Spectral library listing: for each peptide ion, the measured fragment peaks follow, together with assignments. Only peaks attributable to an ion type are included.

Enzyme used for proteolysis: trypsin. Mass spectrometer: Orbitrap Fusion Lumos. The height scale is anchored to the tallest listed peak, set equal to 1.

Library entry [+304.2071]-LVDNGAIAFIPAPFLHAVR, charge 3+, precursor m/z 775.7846
    1007.575   1.000 <y9>
    874.493   0.805 <b6>
    803.457   0.201 <b5>
    634.365   0.172 <y11++>
    1058.613   0.166 <b8>
    420.246   0.147 <y7++>
    839.485   0.141 <y7>
    632.392   0.115 <b3>
    517.365   0.090 <b2>
    120.080   0.087 <imm. F>
    987.577   0.083 <b7>
    1120.656   0.075 <y10>
    1268.735   0.073 <y11 isotope>
    418.298   0.069 <b1>
    846.497   0.058 <a6>
    1267.728   0.052 <y11>
    1205.686   0.052 <b9>
    1339.774   0.050 <y12 isotope>
    990.550   0.050 <y9-NH3>
    595.366   0.048 <y5>
    910.519   0.047 <y8>
    175.118   0.039 <y1>
    1338.762   0.038 <y12>
    746.433   0.035 <b4>
    822.463   0.034 <y7-NH3>
    857.472   0.034 <b6-NH3>
    504.291   0.033 <y9++>
    663.361   0.030 <int(PAPFLH)>
    345.224   0.030 <y3>
    566.307   0.024 <int(PFLHA)>
    742.430   0.024 <y6>
    219.112   0.021 <int(AF)>
    245.127   0.021 <int(PF)>
    185.127   0.020 <int(AI)>
    390.303   0.019 <a1>
    230.076   0.019 <int(DN)>
    358.211   0.018 <int(FIP)>
    785.448   0.017 <b5-H2O>
Match confidence: 99%

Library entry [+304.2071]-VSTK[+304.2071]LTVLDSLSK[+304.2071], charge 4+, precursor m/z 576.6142
    538.352   1.000 <y2>
    619.901   0.653 <b6++>
    512.837   0.637 <b4++>
    610.897   0.511 <b6-H2O++>
    669.437   0.499 <b7++>
    451.320   0.498 <y1>
    569.378   0.376 <b5++>
    818.000   0.246 <b10-H2O++>
    660.432   0.188 <b7-H2O++>
    783.493   0.187 <b9++>
    305.215   0.127 <tag ion>
    404.282   0.112 <b1>
    827.009   0.111 <b10++>
    651.438   0.092 <y3>
    853.497   0.083 <y5>
    725.976   0.067 <b8++>
    738.469   0.058 <y4>
    229.118   0.041 <int(LD)>
    269.680   0.040 <y2++>
Match confidence: 99%

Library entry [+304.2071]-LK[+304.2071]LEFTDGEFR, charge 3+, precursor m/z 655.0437
    508.250   1.000 <y4>
    322.187   0.606 <y2>
    728.438   0.325 <b7++>
    175.119   0.282 <y1>
    871.394   0.262 <y7>
    821.467   0.198 <b9++>
    1000.435   0.194 <y8>
    418.298   0.186 <b1>
    305.214   0.184 <tag ion>
    1113.522   0.180 <y9>
    773.413   0.128 <y10++>
    425.803   0.127 <b2++>
    305.159   0.099 <y2-NH3>
    546.865   0.096 <b4++>
    756.944   0.080 <b8++>
    390.303   0.077 <a1>
    482.344   0.075 <b3++>
Match confidence: 99%

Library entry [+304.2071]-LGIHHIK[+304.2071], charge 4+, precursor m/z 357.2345
    305.214   1.000 <tag ion>
    451.320   0.798 <y1>
    110.071   0.561 <imm. H>
    564.403   0.540 <y2>
    475.320   0.488 <b2>
    351.235   0.427 <y3++>
    419.764   0.254 <y4++>
    725.462   0.239 <b4>
    701.462   0.221 <y3>
    588.403   0.211 <b3>
    275.124   0.198 <int(HH)>
    418.298   0.189 <b1>
    308.171   0.185 <int(GIH)>
    504.817   0.118 <y6++>
    390.303   0.112 <a1>
    251.150   0.107 <int(IH)>
    445.229   0.105 <int(GIHH)>
    223.155   0.103 <int(IH-CO)>
    247.129   0.072 <int(HH-CO)>
    697.466   0.068 <a4>
    388.208   0.065 <int(IHH)>
    560.408   0.062 <a3>
    431.764   0.056 <b5++>
Match confidence: 99%

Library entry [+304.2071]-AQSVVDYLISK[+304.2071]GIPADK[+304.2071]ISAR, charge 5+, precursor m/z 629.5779
    581.348   1.000 <y8++>
    655.410   0.701 <y13+++>
    904.503   0.588 <b6>
    591.341   0.572 <b3>
    617.714   0.464 <y12+++>
    573.331   0.405 <b3-H2O>
    690.404   0.399 <b4>
    666.401   0.359 <y10++>
    136.075   0.339 <imm. Y>
    1161.690   0.270 <y8>
    504.310   0.247 <b2>
    693.104   0.241 <y14+++>
    785.800   0.202 <y16+++>
    439.790   0.183 <y5++>
    1067.567   0.156 <b7>
    747.459   0.155 <y15+++>
    818.823   0.147 <y17+++>
    588.704   0.127 <y11+++>
    376.252   0.126 <b1>
    577.363   0.124 <int(SK[+304.2071]G)>
    789.477   0.096 <b5>
    305.214   0.077 <tag ion>
    279.097   0.066 <int(DY)>
    392.180   0.062 <int(DYL)>
    926.070   0.058 <y12++>
    251.102   0.056 <int(DY-CO)>
    878.576   0.055 <y5>
    1180.656   0.040 <b8>
    215.102   0.031 <int(VD)>
Match confidence: 99%

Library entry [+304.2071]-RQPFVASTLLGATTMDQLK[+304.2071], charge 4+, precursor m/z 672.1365
    451.320   1.000 <y1>
    652.885   0.979 <b9++>
    737.938   0.792 <b11++>
    596.343   0.549 <b8++>
    709.427   0.454 <b10++>
    564.404   0.423 <y2>
    773.457   0.367 <b12++>
    807.489   0.215 <y4>
    814.975   0.207 <b13-H2O++>
    587.338   0.191 <b8-H2O++>
    643.880   0.171 <b9-H2O++>
    675.436   0.124 <y3-NH3>
    692.462   0.118 <y3>
    185.092   0.090 <int(TT-H2O)>
    866.000   0.086 <b14-H2O++ isotope>
    545.819   0.085 <b7++>
    823.980   0.084 <b13++>
    865.499   0.068 <b14-H2O++>
    244.092   0.064 <int(DQ)>
    998.041   0.060 <b16++ isotope>
    938.530   0.058 <y5>
    212.103   0.056 <int(GAT-H2O)>
    205.100   0.049 <int(TM-CO)>
    1304.763   0.047 <b9>
    348.122   0.043 <int(TMD)>
    305.214   0.040 <tag ion>
    375.133   0.039 <int(MDQ)>
    997.540   0.037 <b16++>
    466.784   0.036 <b5++>
    233.095   0.031 <int(TM)>
    1191.680   0.029 <b8>
    1003.603   0.025 <b6>
    203.102   0.024 <int(TT)>
    247.075   0.024 <int(MD)>
    1039.572   0.024 <y6>
    1418.851   0.023 <b10 isotope>
    1417.850   0.020 <b10>
    1276.766   0.018 <a9>
    230.113   0.016 <int(GAT)>
    932.565   0.016 <b5>
Match confidence: 99%